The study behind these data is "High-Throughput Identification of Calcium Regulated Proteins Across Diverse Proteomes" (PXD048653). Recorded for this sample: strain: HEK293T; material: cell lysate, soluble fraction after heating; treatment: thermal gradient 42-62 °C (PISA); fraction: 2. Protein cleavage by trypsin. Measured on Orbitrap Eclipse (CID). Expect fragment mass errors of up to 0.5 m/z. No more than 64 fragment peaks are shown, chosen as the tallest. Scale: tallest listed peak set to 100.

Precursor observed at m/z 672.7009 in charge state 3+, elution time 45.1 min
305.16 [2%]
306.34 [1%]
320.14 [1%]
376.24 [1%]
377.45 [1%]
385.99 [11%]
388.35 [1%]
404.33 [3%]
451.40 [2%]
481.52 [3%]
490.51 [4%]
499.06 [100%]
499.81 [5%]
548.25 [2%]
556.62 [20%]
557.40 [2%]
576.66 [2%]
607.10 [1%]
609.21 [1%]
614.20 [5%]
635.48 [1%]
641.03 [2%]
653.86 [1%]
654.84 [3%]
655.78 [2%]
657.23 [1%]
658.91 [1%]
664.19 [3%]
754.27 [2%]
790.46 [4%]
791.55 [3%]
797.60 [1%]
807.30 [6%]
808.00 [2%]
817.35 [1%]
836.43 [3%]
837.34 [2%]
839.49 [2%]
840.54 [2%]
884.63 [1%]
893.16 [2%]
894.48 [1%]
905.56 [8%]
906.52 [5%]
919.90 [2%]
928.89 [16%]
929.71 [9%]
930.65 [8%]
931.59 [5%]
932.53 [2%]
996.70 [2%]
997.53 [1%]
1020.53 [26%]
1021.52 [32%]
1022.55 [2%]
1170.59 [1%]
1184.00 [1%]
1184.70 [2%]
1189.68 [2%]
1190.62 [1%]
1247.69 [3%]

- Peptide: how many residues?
  Its length is 12 residues.

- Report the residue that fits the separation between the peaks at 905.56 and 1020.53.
  That is a gap of 114.97, so it matches aspartate (D) (residue mass 115.03).

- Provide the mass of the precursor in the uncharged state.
  Evaluating 3 × (m/z − 1.00728) gives 2015.081 Da.

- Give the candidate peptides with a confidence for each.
  [TMTpro]-VGTIDDDPEYRK[TMTpro] (high, 98%)

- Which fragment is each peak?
  y3^2	385.99
b1	404.33
y1	451.40
y5^2	499.06
y6^2	556.62
b5	790.46
y11^2	807.30
b6	905.56
b6 iso1	906.52
b7	1020.53

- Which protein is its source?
  Regulator of nonsense transcripts 3B (UPF3B, Q9BZI7), residues 151 to 162.

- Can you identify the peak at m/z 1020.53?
  The signal at m/z 1020.53 is annotated b7: the first 7 residues (VGTIDDD), charge 1+.

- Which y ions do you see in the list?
  y1, y3, y5, y6 and y11.

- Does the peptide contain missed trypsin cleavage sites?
  The count is 1, after R11.